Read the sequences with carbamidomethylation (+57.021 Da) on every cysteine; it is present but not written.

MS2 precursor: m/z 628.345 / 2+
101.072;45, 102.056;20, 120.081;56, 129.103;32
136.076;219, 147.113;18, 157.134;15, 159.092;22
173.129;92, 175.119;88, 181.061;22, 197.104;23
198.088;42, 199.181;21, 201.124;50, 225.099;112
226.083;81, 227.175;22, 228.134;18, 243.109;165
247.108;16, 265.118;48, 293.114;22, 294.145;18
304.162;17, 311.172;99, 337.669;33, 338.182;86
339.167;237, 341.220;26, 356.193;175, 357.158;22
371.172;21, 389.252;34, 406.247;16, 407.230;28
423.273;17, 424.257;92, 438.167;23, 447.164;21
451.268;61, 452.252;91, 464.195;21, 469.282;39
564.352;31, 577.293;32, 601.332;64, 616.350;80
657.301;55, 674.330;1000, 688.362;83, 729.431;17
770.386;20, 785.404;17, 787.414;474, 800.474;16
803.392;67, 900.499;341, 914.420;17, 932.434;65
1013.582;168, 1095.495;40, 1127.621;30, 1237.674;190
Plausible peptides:
1. QNLLLPLCER, probability 99%
Formula: C54H94N16O16S
Theoretical neutral mass: 1254.6754 Da
Intensity explained: 67%
Cleavages seen: 8 of 9
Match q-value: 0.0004
Precursor neutral mass: 1254.675 Da
Order not fixed by the main ion series: P6-L7
Annotation:
- 175.119: y1
- 304.162: y2
- 464.195: y3
- 674.330: y5
- 337.669: y5++
- 787.414: y6
- 900.499: y7
- 1013.582: y8
- 1127.621: y9
- 243.109: b2
- 356.193: b3
- 469.282: b4
- 447.164: y3-NH3
- 657.301: y5-NH3
- 770.386: y6-NH3
- 225.099: b2-H2O
- 226.083: b2-NH3
- 338.182: b3-H2O
- 339.167: b3-NH3
- 451.268: b4-H2O
- 452.252: b4-NH3
- 564.352: b5-H2O
- 101.072: a1
- 199.181: internal LL-CO
- 227.175: internal LL
- 228.134: internal NL
- 341.220: internal NLL
- 371.172: internal PLC
- 102.056: imm. E

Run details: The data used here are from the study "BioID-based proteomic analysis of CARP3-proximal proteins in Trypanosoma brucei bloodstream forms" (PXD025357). In terms of species, the sample is from Trypanosoma brucei. Conditions of this sample: material: cells; time: bloodstream form. For digestion, trypsin was used. These spectra were measured on Q Exactive. Fragments with a clear isotope pattern were recalculated as singly charged ions.